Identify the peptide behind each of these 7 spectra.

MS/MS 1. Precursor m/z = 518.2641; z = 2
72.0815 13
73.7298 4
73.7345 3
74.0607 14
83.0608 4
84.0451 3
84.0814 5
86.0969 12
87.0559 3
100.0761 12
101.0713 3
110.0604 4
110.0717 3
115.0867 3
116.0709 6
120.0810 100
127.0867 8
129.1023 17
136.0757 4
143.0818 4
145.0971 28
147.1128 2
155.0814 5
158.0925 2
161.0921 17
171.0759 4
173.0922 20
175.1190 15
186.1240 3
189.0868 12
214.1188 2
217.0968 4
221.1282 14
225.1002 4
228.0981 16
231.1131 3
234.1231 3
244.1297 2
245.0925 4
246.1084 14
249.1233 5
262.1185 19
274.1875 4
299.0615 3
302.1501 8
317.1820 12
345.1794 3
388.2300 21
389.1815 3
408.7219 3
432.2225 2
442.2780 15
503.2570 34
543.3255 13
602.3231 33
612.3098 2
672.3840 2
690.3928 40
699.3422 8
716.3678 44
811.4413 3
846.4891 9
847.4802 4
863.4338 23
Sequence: ATFNVDNVR [99%]
Fragment matches:
72.0815 13 imm(V)
73.7298 4 ?
73.7345 3 ?
74.0607 14 imm(T)
83.0608 4 ?
84.0451 3 ?
84.0814 5 ?
86.0969 12 ?
87.0559 3 imm(N)
100.0761 12 ?
101.0713 3 ?
110.0604 4 ?
110.0717 3 ?
115.0867 3 ?
116.0709 6 ?
120.0810 100 imm(F)
127.0867 8 ?
129.1023 17 ?
136.0757 4 ?
143.0818 4 ?
145.0971 28 a2
147.1128 2 ?
155.0814 5 b2-H2O
158.0925 2 y1-NH3
161.0921 17 ?
171.0759 4 ?
173.0922 20 b2
175.1190 15 y1
186.1240 3 internal-NV-CO
189.0868 12 ?
214.1188 2 internal-NV
217.0968 4 ?
221.1282 14 internal-TF-CO
225.1002 4 ?
228.0981 16 ?
231.1131 3 internal-TF-H2O
234.1231 3 internal-FN-CO
244.1297 2 ?
245.0925 4 ?
246.1084 14 ?
249.1233 5 internal-TF
262.1185 19 internal-FN
274.1875 4 y2
299.0615 3 ?
302.1501 8 b3-H2O
317.1820 12 ?
345.1794 3 ?
388.2300 21 y3
389.1815 3 ?
408.7219 3 ?
432.2225 2 y7²⁺
442.2780 15 ?
503.2570 34 y4
543.3255 13 ?
602.3231 33 y5
612.3098 2 ?
672.3840 2 ?
690.3928 40 ?
699.3422 8 y6-NH3
716.3678 44 y6
811.4413 3 ?
846.4891 9 ?
847.4802 4 ?
863.4338 23 y7

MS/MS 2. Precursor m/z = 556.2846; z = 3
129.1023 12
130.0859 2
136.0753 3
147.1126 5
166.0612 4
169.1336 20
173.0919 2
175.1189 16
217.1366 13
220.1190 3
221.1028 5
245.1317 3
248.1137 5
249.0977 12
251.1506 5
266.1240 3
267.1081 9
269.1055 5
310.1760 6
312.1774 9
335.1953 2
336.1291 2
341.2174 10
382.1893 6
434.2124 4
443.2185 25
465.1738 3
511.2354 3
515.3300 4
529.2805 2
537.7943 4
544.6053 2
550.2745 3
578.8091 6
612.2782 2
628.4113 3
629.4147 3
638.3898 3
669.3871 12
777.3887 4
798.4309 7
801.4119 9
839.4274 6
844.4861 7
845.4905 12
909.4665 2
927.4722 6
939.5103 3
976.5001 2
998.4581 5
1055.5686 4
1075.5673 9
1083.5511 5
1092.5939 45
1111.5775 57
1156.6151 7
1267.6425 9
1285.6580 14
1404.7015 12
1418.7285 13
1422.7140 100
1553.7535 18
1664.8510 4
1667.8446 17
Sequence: LMHETKEELLMHR [99%]
Fragment matches:
129.1023 12 ?
130.0859 2 ?
136.0753 3 ?
147.1126 5 ?
166.0612 4 ?
169.1336 20 ?
173.0919 2 ?
175.1189 16 y1
217.1366 13 a2
220.1190 3 ?
221.1028 5 ?
245.1317 3 b2
248.1137 5 ?
249.0977 12 internal-HE-H2O
251.1506 5 ?
266.1240 3 ?
267.1081 9 internal-HE
269.1055 5 internal-MH
310.1760 6 ?
312.1774 9 y2
335.1953 2 y5²⁺
336.1291 2 ?
341.2174 10 ?
382.1893 6 b3
434.2124 4 ?
443.2185 25 y3
465.1738 3 ?
511.2354 3 b4
515.3300 4 ?
529.2805 2 ?
537.7943 4 ?
544.6053 2 ?
550.2745 3 ?
578.8091 6 y9²⁺
612.2782 2 b5
628.4113 3 ?
629.4147 3 ?
638.3898 3 ?
669.3871 12 y5
777.3887 4 y12²⁺
798.4309 7 y6
801.4119 9 ?
839.4274 6 ?
844.4861 7 ?
845.4905 12 ?
909.4665 2 y7-H2O
927.4722 6 y7
939.5103 3 ?
976.5001 2 ?
998.4581 5 b8
1055.5686 4 y8
1075.5673 9 ?
1083.5511 5 ?
1092.5939 45 ?
1111.5775 57 ?
1156.6151 7 y9
1267.6425 9 y10-H2O
1285.6580 14 y10
1404.7015 12 y11-H2O
1418.7285 13 ?
1422.7140 100 y11
1553.7535 18 y12
1664.8510 4 ?
1667.8446 17 ?

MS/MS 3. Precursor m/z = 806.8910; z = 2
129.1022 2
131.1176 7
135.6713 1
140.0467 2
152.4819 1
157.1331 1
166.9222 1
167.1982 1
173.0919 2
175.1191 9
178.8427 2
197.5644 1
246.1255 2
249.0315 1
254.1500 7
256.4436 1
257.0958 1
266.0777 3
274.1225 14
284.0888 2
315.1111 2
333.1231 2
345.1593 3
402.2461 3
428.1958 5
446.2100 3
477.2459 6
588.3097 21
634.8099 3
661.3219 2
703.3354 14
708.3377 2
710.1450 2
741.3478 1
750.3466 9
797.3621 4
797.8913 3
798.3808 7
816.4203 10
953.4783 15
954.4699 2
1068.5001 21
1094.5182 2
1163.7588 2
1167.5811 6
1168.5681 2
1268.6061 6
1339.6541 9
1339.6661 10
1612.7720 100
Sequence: LC(cam)ATVDHIDGEVQR [99%]
Fragment matches:
129.1022 2 ?
131.1176 7 ?
135.6713 1 ?
140.0467 2 ?
152.4819 1 ?
157.1331 1 ?
166.9222 1 ?
167.1982 1 ?
173.0919 2 internal-AT
175.1191 9 y1
178.8427 2 ?
197.5644 1 ?
246.1255 2 a2
249.0315 1 ?
254.1500 7 ?
256.4436 1 ?
257.0958 1 ?
266.0777 3 ?
274.1225 14 b2
284.0888 2 ?
315.1111 2 internal-C(cam)AT-H2O
333.1231 2 internal-C(cam)AT
345.1593 3 b3
402.2461 3 y3
428.1958 5 b4-H2O
446.2100 3 b4
477.2459 6 y8²⁺
588.3097 21 y5
634.8099 3 y11²⁺
661.3219 2 y12-H2O²⁺
703.3354 14 y6
708.3377 2 ?
710.1450 2 ?
741.3478 1 y13-H2O²⁺
750.3466 9 y13²⁺
797.3621 4 b7
797.8913 3 prec-H2O²⁺
798.3808 7 prec-NH3²⁺
816.4203 10 y7
953.4783 15 y8
954.4699 2 ?
1068.5001 21 y9
1094.5182 2 ?
1163.7588 2 ?
1167.5811 6 y10
1168.5681 2 ?
1268.6061 6 y11
1339.6541 9 y12
1339.6661 10 ?
1612.7720 100 prec

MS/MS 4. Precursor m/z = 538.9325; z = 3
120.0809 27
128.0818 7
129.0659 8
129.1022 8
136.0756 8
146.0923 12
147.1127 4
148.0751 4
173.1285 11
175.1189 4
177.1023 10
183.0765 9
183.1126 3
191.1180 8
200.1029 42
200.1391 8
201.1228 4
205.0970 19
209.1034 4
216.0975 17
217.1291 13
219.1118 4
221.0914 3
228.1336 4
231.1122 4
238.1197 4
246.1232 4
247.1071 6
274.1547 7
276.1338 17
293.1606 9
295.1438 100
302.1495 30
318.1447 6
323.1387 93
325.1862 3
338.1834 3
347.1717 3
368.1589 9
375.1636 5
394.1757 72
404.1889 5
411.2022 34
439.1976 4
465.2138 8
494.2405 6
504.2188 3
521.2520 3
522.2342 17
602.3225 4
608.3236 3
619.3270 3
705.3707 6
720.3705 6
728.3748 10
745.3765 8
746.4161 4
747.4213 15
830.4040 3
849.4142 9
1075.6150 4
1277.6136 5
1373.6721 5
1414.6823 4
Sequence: SLHASC(cam)TIHWQFK [90%]
Fragment matches:
120.0809 27 imm(F)
128.0818 7 ?
129.0659 8 ?
129.1022 8 y1-H2O
136.0756 8 ?
146.0923 12 ?
147.1127 4 y1
148.0751 4 ?
173.1285 11 a2
175.1189 4 ?
177.1023 10 ?
183.0765 9 ?
183.1126 3 b2-H2O
191.1180 8 ?
200.1029 42 ?
200.1391 8 ?
201.1228 4 b2
205.0970 19 ?
209.1034 4 ?
216.0975 17 ?
217.1291 13 ?
219.1118 4 ?
221.0914 3 ?
228.1336 4 ?
231.1122 4 ?
238.1197 4 ?
246.1232 4 ?
247.1071 6 ?
274.1547 7 ?
276.1338 17 ?
293.1606 9 ?
295.1438 100 ?
302.1495 30 ?
318.1447 6 ?
323.1387 93 ?
325.1862 3 ?
338.1834 3 b3
347.1717 3 ?
368.1589 9 ?
375.1636 5 ?
394.1757 72 ?
404.1889 5 ?
411.2022 34 ?
439.1976 4 ?
465.2138 8 ?
494.2405 6 ?
504.2188 3 ?
521.2520 3 ?
522.2342 17 ?
602.3225 4 ?
608.3236 3 y4
619.3270 3 ?
705.3707 6 ?
720.3705 6 ?
728.3748 10 ?
745.3765 8 y5
746.4161 4 ?
747.4213 15 ?
830.4040 3 ?
849.4142 9 ?
1075.6150 4 ?
1277.6136 5 y10
1373.6721 5 ?
1414.6823 4 y11

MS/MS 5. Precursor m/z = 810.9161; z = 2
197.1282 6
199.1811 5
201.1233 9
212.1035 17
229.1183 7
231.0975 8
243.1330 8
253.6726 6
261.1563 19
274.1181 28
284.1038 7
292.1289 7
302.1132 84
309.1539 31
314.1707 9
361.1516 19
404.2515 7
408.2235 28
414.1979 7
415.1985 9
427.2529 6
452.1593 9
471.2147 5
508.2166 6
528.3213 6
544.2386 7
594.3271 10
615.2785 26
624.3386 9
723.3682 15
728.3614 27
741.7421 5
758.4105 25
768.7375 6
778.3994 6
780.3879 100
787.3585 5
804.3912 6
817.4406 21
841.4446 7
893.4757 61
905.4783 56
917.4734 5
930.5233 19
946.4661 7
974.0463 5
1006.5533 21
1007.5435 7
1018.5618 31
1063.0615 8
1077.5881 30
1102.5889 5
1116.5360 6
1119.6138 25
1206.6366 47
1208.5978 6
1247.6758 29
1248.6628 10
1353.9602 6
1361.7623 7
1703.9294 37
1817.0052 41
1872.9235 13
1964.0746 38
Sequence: DWIEALLGESVFGGK [99%]
Fragment matches:
197.1282 6 ?
199.1811 5 ?
201.1233 9 ?
212.1035 17 ?
229.1183 7 ?
231.0975 8 ?
243.1330 8 internal-IE
253.6726 6 ?
261.1563 19 y3
274.1181 28 a2
284.1038 7 b2-H2O
292.1289 7 ?
302.1132 84 b2
309.1539 31 ?
314.1707 9 internal-IEA
361.1516 19 ?
404.2515 7 ?
408.2235 28 y4
414.1979 7 ?
415.1985 9 b3
427.2529 6 internal-IEAL
452.1593 9 ?
471.2147 5 ?
508.2166 6 ?
528.3213 6 ?
544.2386 7 b4
594.3271 10 y6
615.2785 26 b5
624.3386 9 ?
723.3682 15 y7
728.3614 27 b6
741.7421 5 ?
758.4105 25 ?
768.7375 6 ?
778.3994 6 ?
780.3879 100 y8
787.3585 5 ?
804.3912 6 ?
817.4406 21 ?
841.4446 7 b7
893.4757 61 y9
905.4783 56 ?
917.4734 5 ?
930.5233 19 ?
946.4661 7 ?
974.0463 5 ?
1006.5533 21 y10
1007.5435 7 ?
1018.5618 31 ?
1063.0615 8 ?
1077.5881 30 y11
1102.5889 5 ?
1116.5360 6 ?
1119.6138 25 ?
1206.6366 47 y12
1208.5978 6 ?
1247.6758 29 ?
1248.6628 10 ?
1353.9602 6 ?
1361.7623 7 ?
1703.9294 37 ?
1817.0052 41 ?
1872.9235 13 ?
1964.0746 38 ?

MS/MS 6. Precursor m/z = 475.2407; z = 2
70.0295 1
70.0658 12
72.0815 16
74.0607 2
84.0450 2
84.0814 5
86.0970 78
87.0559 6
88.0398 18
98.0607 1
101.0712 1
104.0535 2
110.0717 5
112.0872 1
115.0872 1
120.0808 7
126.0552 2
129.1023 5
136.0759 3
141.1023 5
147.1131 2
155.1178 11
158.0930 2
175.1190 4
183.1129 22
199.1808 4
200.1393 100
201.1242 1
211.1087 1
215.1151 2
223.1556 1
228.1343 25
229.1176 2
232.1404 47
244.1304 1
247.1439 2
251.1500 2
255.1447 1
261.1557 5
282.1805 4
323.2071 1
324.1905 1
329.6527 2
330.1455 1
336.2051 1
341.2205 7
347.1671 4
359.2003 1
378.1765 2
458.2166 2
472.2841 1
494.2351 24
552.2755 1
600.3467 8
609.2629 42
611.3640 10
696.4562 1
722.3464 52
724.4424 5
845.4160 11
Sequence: NLLDFDGR [99%]
Fragment matches:
70.0295 1 ?
70.0658 12 ?
72.0815 16 ?
74.0607 2 ?
84.0450 2 ?
84.0814 5 ?
86.0970 78 imm(L/I)
87.0559 6 a1
88.0398 18 imm(D)
98.0607 1 ?
101.0712 1 ?
104.0535 2 ?
110.0717 5 ?
112.0872 1 imm(R-NH3)
115.0872 1 ?
120.0808 7 imm(F)
126.0552 2 ?
129.1023 5 ?
136.0759 3 ?
141.1023 5 ?
147.1131 2 ?
155.1178 11 ?
158.0930 2 y1-NH3
175.1190 4 y1
183.1129 22 ?
199.1808 4 ?
200.1393 100 a2
201.1242 1 internal-LD-CO
211.1087 1 b2-NH3
215.1151 2 y2-NH3
223.1556 1 ?
228.1343 25 b2
229.1176 2 internal-LD
232.1404 47 y2
244.1304 1 ?
247.1439 2 ?
251.1500 2 ?
255.1447 1 ?
261.1557 5 ?
282.1805 4 ?
323.2071 1 b3-H2O
324.1905 1 b3-NH3
329.6527 2 ?
330.1455 1 ?
336.2051 1 ?
341.2205 7 b3
347.1671 4 y3
359.2003 1 ?
378.1765 2 ?
458.2166 2 ?
472.2841 1 ?
494.2351 24 y4
552.2755 1 ?
600.3467 8 ?
609.2629 42 y5
611.3640 10 ?
696.4562 1 ?
722.3464 52 y6
724.4424 5 ?
845.4160 11 ?

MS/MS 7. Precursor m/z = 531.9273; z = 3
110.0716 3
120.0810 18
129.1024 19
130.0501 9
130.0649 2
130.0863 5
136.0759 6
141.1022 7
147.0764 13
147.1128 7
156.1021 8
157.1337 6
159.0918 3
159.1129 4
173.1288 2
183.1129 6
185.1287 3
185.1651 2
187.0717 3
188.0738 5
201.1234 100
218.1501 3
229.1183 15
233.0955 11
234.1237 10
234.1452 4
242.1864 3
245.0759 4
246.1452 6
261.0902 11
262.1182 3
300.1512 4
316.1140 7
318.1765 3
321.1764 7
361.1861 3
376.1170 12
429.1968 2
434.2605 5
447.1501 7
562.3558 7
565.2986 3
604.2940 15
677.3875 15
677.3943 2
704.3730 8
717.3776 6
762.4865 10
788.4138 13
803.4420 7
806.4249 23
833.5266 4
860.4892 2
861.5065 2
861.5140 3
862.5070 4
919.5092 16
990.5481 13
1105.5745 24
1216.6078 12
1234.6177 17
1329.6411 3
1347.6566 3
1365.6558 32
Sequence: DIMEDAIEDKLSSK [99%]
Fragment matches:
110.0716 3 ?
120.0810 18 ?
129.1024 19 y1-H2O
130.0501 9 ?
130.0649 2 ?
130.0863 5 y1-NH3
136.0759 6 ?
141.1022 7 ?
147.0764 13 ?
147.1128 7 y1
156.1021 8 ?
157.1337 6 internal-AI-CO
159.0918 3 ?
159.1129 4 ?
173.1288 2 ?
183.1129 6 ?
185.1287 3 internal-AI
185.1651 2 ?
187.0717 3 internal-DA
188.0738 5 ?
201.1234 100 a2
218.1501 3 ?
229.1183 15 b2
233.0955 11 internal-ME-CO
234.1237 10 ?
234.1452 4 y2
242.1864 3 internal-KL
245.0759 4 internal-ED
246.1452 6 ?
261.0902 11 internal-ME
262.1182 3 ?
300.1512 4 ?
316.1140 7 internal-EDA
318.1765 3 ?
321.1764 7 y3
361.1861 3 ?
376.1170 12 internal-MED
429.1968 2 internal-EDAI
434.2605 5 y4
447.1501 7 ?
562.3558 7 y5
565.2986 3 ?
604.2940 15 ?
677.3875 15 y6
677.3943 2 ?
704.3730 8 ?
717.3776 6 ?
762.4865 10 ?
788.4138 13 y7-H2O
803.4420 7 ?
806.4249 23 y7
833.5266 4 ?
860.4892 2 ?
861.5065 2 ?
861.5140 3 ?
862.5070 4 ?
919.5092 16 y8
990.5481 13 y9
1105.5745 24 y10
1216.6078 12 y11-H2O
1234.6177 17 y11
1329.6411 3 ?
1347.6566 3 y12-H2O
1365.6558 32 y12

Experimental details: The material is from Nematostella vectensis. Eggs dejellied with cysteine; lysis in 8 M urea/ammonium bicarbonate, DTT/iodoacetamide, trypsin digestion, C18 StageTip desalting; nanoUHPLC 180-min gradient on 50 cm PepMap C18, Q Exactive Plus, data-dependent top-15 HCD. Enzyme used for proteolysis: trypsin. Processing: isotope clusters collapsed and converted to charge 1; other peaks left as measured.